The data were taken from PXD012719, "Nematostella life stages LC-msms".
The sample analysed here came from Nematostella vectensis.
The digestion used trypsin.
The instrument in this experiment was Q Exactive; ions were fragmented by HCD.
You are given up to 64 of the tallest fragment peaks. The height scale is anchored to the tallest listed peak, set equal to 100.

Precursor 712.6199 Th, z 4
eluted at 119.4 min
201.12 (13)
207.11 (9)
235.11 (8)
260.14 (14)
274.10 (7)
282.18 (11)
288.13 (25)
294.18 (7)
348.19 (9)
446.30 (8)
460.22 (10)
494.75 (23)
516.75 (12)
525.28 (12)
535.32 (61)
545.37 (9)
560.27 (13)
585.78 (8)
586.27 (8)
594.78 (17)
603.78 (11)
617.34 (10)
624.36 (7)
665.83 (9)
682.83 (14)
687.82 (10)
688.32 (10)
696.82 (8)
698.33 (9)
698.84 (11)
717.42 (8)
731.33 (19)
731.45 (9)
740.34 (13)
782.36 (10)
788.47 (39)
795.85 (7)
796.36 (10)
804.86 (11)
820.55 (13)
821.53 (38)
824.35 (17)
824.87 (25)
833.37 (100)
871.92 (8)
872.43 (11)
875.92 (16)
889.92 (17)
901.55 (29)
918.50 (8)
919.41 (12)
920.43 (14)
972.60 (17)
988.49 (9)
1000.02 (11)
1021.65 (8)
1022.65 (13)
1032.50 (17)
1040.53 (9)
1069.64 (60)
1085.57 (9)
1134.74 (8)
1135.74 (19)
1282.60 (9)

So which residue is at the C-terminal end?
Lysine (K).

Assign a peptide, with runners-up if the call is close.
RSNYFNHLSSWSEGIPALGWVTVVK
Confidence in the match: 99%

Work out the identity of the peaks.
- LS internal, 201.12
- IPA internal, 282.18
- y4, 446.30
- b7 2+, 460.22
- b8 2+, 516.75
- PALGW internal, 525.28
- y10 2+, 535.32
- y5, 545.37
- b9 2+, 560.27
- b10-H2O 2+, 594.78
- b10 2+, 603.78
- b11-H2O 2+, 687.82
- b11-NH3 2+, 688.32
- b11 2+, 696.82
- b12-H2O 2+, 731.33
- y6, 731.45
- b12 2+, 740.34
- b6, 782.36
- y7, 788.47
- b13-H2O 2+, 795.85
- b13-NH3 2+, 796.36
- b13 2+, 804.86
- b14-NH3 2+, 824.87
- b14 2+, 833.37
- b15 2+, 889.92
- y8, 901.55
- b7, 919.41
- b8, 1032.50
- y10, 1069.64

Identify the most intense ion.
That peak, m/z 833.37, is b14 2+: the first 14 residues (RSNYFNHLSSWSEG), charge 2+.